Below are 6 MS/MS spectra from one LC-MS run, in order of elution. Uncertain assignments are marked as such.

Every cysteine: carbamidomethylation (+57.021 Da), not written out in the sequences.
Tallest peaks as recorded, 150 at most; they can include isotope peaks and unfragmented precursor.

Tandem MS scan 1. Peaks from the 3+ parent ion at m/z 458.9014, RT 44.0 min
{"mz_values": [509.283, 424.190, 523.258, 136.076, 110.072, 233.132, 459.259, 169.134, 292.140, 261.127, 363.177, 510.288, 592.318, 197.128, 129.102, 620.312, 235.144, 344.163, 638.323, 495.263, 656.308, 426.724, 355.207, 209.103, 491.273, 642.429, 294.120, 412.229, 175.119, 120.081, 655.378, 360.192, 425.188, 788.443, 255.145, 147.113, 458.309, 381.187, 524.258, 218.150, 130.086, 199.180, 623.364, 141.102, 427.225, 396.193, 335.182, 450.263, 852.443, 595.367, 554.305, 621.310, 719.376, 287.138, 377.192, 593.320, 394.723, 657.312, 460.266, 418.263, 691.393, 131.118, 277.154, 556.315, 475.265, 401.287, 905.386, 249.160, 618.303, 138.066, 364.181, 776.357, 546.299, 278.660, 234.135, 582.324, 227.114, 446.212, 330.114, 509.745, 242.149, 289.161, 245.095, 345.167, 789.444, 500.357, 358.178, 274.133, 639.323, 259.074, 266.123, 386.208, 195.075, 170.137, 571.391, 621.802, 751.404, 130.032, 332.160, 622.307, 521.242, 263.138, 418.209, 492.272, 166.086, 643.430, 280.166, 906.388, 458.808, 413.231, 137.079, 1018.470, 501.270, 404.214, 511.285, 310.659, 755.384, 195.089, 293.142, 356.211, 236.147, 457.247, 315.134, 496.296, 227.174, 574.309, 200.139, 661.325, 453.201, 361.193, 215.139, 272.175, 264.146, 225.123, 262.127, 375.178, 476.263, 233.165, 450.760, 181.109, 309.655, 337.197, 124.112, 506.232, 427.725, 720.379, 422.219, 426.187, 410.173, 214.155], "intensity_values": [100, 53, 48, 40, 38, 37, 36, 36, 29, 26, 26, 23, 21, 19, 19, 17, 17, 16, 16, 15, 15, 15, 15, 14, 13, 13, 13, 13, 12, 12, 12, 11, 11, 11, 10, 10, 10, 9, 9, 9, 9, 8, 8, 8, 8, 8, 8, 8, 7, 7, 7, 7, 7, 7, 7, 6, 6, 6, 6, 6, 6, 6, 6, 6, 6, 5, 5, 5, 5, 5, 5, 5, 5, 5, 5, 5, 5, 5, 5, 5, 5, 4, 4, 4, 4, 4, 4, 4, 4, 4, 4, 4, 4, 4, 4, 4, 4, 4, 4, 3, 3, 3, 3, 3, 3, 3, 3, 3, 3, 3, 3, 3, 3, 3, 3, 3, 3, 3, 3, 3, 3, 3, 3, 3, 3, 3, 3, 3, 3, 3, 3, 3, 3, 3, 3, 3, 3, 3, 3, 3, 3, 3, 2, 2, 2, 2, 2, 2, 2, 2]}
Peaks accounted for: 147.11: y1 +K, 218.15: y2 +A, 355.21: y3 +H, 412.23: y4 +G, 509.28: y5 +P, 255.15: y5(2+), 755.38: y7 +VM[Oxidation], 852.44: y8 +P, 426.72: y8(2+), 261.13: b2 +M[Oxidation]L, 424.19: b3 +Y, 523.26: b4 +V, 620.31: b5 +P, 719.38: b6 +V, 129.10: y1-18, 130.09: y1-17, 200.14: y2-18, 337.20: y3-18, 691.39: y7-64, 788.44: y8-64, 394.72: y8-64(2+), 418.21: y8-17(2+), 197.13: b2-64, 360.19: b3-64, 459.26: b4-64, 556.32: b5-64, 655.38: b6-64, 233.13: a2, 396.19: a3, 495.26: a4, 592.32: a5, 181.11: internal-HA-28, 195.09: internal-GH, 209.10: internal-HA, 235.14: internal-YV-28, 245.10: internal-M[Oxidation]P, 249.16: internal-LY-28, 263.14: internal-YV, 266.12: internal-GHA, 277.15: internal-LY, 292.14: internal-PGH, 344.16: internal-PVM[Oxidation], 363.18: internal-PGHA, 110.07: immonium H, 136.08: immonium Y, 137.08: immonium Y M+1, 234.14: a2 M+1, 236.15: internal-YV-28 M+1, 262.13: b2 M+1, 293.14: internal-PGH M+1, 345.17: internal-PVM[Oxidation] M+1, 356.21: y3 M+1, 361.19: b3-64 M+1, 364.18: internal-PGHA M+1, 413.23: y4 M+1, 427.23: y8(2+) M+1, 427.73: y8(2+) M+2, 460.27: b4-64 M+1, 510.29: y5 M+1, 524.26: b4 M+1, 593.32: a5 M+1, 621.31: b5 M+1, 720.38: b6 M+1, 789.44: y8-64 M+1
Interpretation: M[Oxidation]LYVPVM[Oxidation]PGHAK
How sure: high
Modifications: oxidation on M1 and oxidation on M7 | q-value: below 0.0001 | Organism: Homo sapiens | Order taken from the database: M1-L2

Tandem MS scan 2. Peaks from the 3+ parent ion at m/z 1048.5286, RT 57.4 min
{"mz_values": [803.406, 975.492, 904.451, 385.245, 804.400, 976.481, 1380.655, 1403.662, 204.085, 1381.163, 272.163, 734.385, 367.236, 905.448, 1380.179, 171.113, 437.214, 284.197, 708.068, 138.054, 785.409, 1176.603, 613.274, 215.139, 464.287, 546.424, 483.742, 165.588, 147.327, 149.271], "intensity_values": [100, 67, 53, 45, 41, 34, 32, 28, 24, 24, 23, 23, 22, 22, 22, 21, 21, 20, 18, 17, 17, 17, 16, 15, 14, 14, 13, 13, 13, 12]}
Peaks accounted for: 803.41: y7, 904.45: y8 +T, 975.49: y9 +A, 1380.18: y27(2+), 171.11: b2 +LG, 284.20: b3 +I, 385.25: b4 +T, 367.24: b4-18, 464.29: b5-18, 215.14: internal-IT, 272.16: internal-GIT, 437.21: internal-PPGNA, 905.45: y8 M+1
Interpretation: LGITPPGNAPTVTSM[Oxidation]SSINNTVATPASYHTK
How sure: low

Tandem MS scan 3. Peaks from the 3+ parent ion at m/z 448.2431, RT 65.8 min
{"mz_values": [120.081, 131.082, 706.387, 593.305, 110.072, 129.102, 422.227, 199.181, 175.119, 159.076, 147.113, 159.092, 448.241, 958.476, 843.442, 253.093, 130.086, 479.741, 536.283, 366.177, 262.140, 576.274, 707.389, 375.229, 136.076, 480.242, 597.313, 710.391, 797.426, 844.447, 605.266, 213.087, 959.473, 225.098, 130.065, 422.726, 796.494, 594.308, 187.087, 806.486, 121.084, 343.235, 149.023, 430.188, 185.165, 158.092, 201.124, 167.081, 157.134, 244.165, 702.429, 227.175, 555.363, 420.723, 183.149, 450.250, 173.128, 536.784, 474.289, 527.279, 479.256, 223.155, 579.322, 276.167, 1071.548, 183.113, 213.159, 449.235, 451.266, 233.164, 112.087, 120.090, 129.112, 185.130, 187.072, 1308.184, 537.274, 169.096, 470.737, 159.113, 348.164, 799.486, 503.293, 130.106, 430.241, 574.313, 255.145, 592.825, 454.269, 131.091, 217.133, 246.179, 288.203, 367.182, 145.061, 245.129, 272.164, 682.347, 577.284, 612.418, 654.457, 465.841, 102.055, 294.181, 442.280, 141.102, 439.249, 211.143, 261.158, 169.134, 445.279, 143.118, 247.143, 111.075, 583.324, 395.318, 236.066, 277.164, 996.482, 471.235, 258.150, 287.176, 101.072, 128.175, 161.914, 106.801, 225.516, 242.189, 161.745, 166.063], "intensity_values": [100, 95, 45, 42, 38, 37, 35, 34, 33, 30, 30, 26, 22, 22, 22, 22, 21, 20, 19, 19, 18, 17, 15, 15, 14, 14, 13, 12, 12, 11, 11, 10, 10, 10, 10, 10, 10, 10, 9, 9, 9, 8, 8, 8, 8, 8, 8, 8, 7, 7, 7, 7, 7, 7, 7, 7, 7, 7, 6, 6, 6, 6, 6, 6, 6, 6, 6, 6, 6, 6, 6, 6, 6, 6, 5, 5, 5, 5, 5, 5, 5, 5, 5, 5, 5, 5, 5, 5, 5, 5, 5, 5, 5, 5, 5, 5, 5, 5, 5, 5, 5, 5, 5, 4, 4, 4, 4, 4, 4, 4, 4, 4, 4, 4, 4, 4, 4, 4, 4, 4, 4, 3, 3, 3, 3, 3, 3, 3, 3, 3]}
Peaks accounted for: 175.12: y1 +R, 958.48: y8, 479.74: y8(2+), 592.83: y10(2+) +IL, 159.08: b2 +SA, 272.16: b3 +I, 1071.55: b10, 536.28: b10(2+), 158.09: y1-17, 255.15: y2-17, 470.74: y8-18(2+), 131.08: a2, 244.17: a3, 448.24: prec(3+), 102.06: immonium E, 110.07: immonium H, 112.09: immonium R-17, 120.08: immonium F, 111.08: immonium H M+1, 121.08: immonium F M+1, 471.24: y8-18(2+) M+1, 480.24: y8(2+) M+1, 536.78: b10(2+) M+1, 959.47: y8 M+1
Interpretation: SAILVSEFSHPR
How sure: fairly high
Modifications: none | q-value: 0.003 | Organism: Homo sapiens | Order taken from the database: S1-A2, V5-H10

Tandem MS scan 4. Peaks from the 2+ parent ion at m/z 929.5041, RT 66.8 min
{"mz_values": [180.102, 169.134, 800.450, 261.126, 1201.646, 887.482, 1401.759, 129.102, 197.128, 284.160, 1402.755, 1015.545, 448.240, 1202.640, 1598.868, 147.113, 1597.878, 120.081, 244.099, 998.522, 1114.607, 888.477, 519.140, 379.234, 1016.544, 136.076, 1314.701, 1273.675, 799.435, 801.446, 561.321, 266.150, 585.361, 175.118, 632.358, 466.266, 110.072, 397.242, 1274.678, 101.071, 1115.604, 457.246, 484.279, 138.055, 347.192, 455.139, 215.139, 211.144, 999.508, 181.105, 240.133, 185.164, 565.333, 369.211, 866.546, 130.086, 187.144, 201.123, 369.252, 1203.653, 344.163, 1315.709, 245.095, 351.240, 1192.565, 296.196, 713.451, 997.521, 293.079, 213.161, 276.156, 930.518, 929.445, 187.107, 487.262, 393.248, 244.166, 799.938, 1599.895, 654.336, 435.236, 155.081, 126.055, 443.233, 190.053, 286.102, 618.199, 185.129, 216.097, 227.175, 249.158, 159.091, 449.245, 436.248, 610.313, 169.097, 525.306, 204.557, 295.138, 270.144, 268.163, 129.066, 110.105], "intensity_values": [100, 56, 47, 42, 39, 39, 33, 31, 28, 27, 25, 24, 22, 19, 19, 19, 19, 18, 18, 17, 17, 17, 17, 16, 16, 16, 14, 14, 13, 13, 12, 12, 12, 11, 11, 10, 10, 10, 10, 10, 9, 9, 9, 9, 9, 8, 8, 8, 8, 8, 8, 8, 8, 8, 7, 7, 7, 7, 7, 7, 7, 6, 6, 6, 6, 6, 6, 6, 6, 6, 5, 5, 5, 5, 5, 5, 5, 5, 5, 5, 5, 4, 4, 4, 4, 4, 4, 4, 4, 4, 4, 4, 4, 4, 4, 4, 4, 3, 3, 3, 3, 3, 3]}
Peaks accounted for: 147.11: y1 +K, 276.16: y2 +E, 347.19: y3 +A, 448.24: y4 +T, 561.32: y5 +L, 632.36: y6 +A, 800.45: y8 +PA, 887.48: y9 +S, 1015.55: y10 +Q, 1114.61: y11 +V, 1201.65: y12 +S, 1401.76: y14 +SL, 1597.88: y16 +PV, 799.44: y16(2+), 261.13: b2 +LM[Oxidation], 457.25: b4 +PV, 129.10: y1-18, 130.09: y1-17, 435.24: y9-18(2+), 997.52: y10-18, 998.52: y10-17, 197.13: b2-64, 393.25: b4-64, 240.13: internal-PAA, 266.15: internal-PVS-18, 284.16: internal-PVS, 344.16: internal-M[Oxidation]PV, 397.24: internal-PVSL, 484.28: internal-PVSLS, 525.31: internal-PAALTA, 101.07: immonium Q, 449.25: y4 M+1, 799.94: y16(2+) M+1, 1016.54: y10 M+1, 1115.60: y11 M+1, 1202.64: y12 M+1, 1203.65: y12 M+2, 1402.76: y14 M+1, 1598.87: y16 M+1
Interpretation: LM[Oxidation]PVSLSVQSPAALTAEK
How sure: high
Modifications: oxidation on M2 | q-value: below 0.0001 | Organism: Homo sapiens | Order taken from the database: L1-M2, P3-V4, S5-L6, P11-A12

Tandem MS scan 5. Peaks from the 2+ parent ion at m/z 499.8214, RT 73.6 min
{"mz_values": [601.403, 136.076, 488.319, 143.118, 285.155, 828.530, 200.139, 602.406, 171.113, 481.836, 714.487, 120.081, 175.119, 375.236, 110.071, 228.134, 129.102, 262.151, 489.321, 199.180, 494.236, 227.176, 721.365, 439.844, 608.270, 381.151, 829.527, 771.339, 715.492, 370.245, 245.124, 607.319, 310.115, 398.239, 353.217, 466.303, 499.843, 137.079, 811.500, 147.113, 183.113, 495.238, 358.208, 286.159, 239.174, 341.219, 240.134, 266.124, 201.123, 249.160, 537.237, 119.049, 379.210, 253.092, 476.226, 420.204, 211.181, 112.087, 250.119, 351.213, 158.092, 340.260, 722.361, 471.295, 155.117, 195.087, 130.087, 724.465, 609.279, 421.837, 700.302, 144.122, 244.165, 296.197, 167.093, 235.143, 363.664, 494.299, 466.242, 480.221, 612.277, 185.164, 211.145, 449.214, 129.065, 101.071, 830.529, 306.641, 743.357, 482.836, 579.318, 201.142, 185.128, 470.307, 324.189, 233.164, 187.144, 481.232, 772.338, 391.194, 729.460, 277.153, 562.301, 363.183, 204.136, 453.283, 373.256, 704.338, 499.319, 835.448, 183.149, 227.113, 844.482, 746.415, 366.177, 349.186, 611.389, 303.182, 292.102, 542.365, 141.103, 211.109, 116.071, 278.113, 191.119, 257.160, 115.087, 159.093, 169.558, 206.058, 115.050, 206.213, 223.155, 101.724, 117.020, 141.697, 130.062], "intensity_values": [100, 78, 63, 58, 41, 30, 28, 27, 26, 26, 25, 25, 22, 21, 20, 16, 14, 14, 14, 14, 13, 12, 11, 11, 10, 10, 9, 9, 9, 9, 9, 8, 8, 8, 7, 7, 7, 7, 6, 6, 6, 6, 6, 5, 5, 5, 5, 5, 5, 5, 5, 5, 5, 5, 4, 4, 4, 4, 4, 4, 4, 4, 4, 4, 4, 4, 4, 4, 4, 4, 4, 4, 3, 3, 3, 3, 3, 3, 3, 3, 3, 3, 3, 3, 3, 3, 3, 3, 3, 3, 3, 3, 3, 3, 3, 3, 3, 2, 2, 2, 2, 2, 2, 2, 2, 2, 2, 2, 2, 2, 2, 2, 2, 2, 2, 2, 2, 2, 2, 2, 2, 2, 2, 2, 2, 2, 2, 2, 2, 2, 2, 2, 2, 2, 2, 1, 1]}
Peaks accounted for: 175.12: y1 +R, 262.15: y2 +S, 375.24: y3 +I, 488.32: y4 +L, 601.40: y5 +I, 714.49: y6 +I, 828.53: y7 +N, 171.11: b2 +GL, 285.16: b3 +N, 398.24: b4 +I, 158.09: y1-17, 245.12: y2-17, 358.21: y3-17, 470.31: y4-18, 471.30: y4-17, 811.50: y7-17, 494.30: b5-17, 143.12: a2, 257.16: a3, 370.25: a4, 183.11: internal-IS-18, 199.18: internal-II-28, 200.14: internal-LN-28, 201.12: internal-IS, 227.18: internal-II, 228.13: internal-LN, 340.26: internal-IIL, 341.22: internal-LNI, 112.09: immonium R-17, 144.12: a2 M+1, 201.14: internal-LN-28 M+1, 286.16: b3 M+1, 489.32: y4 M+1, 602.41: y5 M+1, 715.49: y6 M+1, 829.53: y7 M+1, 830.53: y7 M+2
Interpretation: GLNIILISR
How sure: high
Modifications: none | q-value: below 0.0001 | Organism: Homo sapiens | Order taken from the database: G1-L2

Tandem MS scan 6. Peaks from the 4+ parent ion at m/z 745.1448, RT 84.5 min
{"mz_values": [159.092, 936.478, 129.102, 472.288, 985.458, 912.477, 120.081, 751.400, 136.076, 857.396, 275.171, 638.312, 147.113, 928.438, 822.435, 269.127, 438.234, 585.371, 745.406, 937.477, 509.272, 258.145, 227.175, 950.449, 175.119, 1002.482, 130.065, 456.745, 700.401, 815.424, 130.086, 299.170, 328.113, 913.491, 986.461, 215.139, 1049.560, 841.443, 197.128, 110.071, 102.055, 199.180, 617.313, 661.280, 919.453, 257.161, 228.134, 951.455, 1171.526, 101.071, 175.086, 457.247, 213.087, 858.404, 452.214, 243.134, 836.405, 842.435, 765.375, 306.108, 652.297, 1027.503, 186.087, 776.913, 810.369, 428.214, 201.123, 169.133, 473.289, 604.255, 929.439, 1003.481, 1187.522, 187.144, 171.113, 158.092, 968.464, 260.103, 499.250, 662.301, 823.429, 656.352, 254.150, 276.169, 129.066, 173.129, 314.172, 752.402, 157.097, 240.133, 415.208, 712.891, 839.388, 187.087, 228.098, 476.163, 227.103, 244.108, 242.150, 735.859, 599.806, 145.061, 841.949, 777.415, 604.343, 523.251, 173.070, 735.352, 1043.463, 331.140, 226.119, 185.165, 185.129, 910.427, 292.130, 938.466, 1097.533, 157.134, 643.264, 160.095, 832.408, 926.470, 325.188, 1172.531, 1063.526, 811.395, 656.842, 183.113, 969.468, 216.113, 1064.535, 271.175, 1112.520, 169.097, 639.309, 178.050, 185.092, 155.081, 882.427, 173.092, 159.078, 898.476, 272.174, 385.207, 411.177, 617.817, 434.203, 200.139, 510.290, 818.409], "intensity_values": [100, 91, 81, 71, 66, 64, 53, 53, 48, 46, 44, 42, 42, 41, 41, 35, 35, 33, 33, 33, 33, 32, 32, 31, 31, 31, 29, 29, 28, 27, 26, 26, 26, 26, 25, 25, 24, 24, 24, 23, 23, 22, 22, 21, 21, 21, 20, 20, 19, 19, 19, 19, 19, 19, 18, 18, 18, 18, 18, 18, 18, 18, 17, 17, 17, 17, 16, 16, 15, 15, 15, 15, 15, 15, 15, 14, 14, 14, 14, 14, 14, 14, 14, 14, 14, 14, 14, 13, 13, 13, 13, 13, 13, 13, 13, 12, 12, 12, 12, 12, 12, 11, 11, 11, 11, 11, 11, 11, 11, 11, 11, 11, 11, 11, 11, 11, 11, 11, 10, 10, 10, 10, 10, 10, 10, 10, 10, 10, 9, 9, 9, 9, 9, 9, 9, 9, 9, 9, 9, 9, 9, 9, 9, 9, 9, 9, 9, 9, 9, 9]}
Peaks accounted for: 175.12: y1 +R, 276.17: y2 +T, 472.29: y4 +PV, 700.40: y6 +DL, 815.42: y7 +D, 912.48: y8 +P, 456.75: y8(2+), 1027.50: y9 +D, 227.18: b2 +LL, 599.81: b10(2+), 656.35: b11(2+) +L, 712.89: b12(2+) +L, 776.91: b13(2+) +Q, 841.44: b14(2+) +E, 158.09: y1-17, 228.13: y4-17(2+), 199.18: a2, 328.11: internal-DPD, 385.21: internal-LGVD, 428.21: internal-QELG, 101.07: immonium Q, 102.06: immonium E, 110.07: immonium H, 136.08: immonium Y, 457.25: y8(2+) M+1, 473.29: y4 M+1, 777.42: b13(2+) M+1, 841.95: b14(2+) M+1
Interpretation: LLETKPEYHSLLQELGVDPDDLPVTR
How sure: high
Modifications: none | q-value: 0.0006 | Organism: Homo sapiens | Order taken from the database: E3-S10, L15-V17, D21-L22, P23-V24

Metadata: Sample species: Homo sapiens. The sample: strain: VCaP; material: prostate cancer cell line. Digestion was done with trypsin. Measured on Q Exactive Plus (HCD).